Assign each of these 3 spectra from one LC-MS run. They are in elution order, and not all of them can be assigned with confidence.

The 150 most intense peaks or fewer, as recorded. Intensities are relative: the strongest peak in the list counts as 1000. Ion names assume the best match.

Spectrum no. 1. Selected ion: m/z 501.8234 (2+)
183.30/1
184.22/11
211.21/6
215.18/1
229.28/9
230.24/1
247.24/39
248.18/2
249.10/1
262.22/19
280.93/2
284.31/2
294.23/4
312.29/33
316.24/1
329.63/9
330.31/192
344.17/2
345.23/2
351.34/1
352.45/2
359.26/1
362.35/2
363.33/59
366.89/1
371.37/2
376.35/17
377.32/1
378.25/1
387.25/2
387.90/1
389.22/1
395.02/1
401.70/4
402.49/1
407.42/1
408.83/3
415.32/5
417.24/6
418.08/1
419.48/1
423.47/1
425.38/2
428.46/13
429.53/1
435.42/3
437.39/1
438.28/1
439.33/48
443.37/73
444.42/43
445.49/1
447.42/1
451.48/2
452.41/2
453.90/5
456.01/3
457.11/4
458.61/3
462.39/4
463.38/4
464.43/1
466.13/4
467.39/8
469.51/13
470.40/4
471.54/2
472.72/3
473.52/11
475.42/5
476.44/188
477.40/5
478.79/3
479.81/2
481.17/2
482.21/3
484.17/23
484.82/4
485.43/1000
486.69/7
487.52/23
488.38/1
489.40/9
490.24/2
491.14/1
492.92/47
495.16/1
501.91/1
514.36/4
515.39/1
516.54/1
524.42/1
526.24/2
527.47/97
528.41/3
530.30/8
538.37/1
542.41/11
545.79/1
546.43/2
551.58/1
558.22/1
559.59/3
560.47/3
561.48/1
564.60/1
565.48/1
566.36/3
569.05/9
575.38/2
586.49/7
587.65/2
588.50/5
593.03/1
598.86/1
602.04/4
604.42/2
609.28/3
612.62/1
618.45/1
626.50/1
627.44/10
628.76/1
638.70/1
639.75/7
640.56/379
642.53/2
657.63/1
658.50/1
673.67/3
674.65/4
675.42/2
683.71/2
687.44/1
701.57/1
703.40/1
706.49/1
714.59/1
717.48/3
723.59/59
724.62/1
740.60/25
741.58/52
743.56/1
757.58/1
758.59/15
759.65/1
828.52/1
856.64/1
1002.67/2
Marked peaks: no ion series assigned
Match: none found
Precursor neutral mass: 1001.632 Da

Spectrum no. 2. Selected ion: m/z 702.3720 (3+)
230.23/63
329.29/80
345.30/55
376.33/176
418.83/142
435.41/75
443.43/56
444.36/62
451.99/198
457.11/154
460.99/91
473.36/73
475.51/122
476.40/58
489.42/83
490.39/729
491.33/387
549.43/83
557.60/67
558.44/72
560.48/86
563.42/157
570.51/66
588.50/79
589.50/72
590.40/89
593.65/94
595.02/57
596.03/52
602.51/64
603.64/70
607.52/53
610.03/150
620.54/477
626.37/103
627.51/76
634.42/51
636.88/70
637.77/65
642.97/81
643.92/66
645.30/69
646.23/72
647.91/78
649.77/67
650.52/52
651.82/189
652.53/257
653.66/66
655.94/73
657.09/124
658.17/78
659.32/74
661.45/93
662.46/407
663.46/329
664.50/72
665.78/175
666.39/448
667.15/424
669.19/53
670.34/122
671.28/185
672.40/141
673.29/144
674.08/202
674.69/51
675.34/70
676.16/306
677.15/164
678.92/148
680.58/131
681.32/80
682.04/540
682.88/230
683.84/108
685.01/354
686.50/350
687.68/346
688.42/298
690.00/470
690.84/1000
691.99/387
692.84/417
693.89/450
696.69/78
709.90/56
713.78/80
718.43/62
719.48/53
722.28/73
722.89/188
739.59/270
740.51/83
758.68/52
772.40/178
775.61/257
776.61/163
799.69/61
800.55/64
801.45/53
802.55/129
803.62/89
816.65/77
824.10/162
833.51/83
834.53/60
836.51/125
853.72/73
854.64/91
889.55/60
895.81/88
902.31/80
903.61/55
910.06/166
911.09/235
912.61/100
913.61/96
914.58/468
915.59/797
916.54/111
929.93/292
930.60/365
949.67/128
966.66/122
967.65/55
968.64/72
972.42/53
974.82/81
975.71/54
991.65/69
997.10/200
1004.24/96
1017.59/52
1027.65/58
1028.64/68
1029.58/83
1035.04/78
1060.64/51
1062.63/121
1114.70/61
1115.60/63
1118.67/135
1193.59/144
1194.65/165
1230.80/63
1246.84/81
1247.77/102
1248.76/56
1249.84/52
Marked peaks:
mz,ion
435.41,y3+
563.42,y4+
662.46,y5+
775.61,y6+
912.61,y7+
1027.65,y8+
1114.70,y9+
593.65,y10++
636.88,y11++
329.29,b1+
590.40,b3+
833.51,b5+
991.65,b7+
1193.59,b9+
665.78,b10++
688.42,b4-NH3+
776.61,y6+ isotope
Match: (+229.16)-VFNDQSASDHIVQFLR
Confidence in the match: tentative, 45%
Precursor neutral mass: 2104.094 Da

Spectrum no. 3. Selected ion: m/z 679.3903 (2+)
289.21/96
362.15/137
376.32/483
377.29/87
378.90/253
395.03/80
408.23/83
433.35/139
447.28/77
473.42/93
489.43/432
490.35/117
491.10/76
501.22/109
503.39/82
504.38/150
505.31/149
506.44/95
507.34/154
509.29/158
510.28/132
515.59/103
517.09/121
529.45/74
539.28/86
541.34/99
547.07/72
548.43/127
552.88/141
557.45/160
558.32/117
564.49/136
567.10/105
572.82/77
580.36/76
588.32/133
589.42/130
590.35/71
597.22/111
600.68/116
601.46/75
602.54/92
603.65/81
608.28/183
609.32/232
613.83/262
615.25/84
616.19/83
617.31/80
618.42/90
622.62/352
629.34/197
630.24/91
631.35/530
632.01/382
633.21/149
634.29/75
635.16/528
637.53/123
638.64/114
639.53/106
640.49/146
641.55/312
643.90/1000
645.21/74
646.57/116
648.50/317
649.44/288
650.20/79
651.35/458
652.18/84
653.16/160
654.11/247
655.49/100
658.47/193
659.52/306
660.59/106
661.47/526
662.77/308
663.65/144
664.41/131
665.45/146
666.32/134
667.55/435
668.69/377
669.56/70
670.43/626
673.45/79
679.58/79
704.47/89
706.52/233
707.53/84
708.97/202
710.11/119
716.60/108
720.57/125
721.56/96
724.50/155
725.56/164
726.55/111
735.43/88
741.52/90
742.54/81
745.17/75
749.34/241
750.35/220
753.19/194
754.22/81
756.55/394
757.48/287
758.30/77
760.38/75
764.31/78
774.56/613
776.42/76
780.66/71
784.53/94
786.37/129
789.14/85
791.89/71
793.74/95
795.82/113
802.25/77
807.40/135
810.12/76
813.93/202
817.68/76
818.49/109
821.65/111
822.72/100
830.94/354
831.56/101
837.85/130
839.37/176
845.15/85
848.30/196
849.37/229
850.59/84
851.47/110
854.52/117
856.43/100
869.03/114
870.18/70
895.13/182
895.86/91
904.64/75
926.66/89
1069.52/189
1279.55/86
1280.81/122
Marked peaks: no ion series assigned
Match: no reliable match
Precursor neutral mass: 1356.766 Da

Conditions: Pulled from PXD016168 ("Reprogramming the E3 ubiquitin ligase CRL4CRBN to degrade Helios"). Organism of origin: Homo sapiens. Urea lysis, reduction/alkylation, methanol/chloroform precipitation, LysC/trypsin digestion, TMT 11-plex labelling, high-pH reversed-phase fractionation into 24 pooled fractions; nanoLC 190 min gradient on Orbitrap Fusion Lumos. Conditions of this sample: run type: fraction series; strain: Jurkat; material: cells; health: T-cell acute lymphoblastic leukemia cell line; time: 4 hours; tmt channels: vehicle (DMSO) x3, ALV1 1 µM, ALV2 1 µM; fraction: 21. Proteins were subjected to digestion with trypsin. Spectra from Orbitrap Fusion Lumos, fragmentation method CID. Fragment tolerance: 0.5 m/z.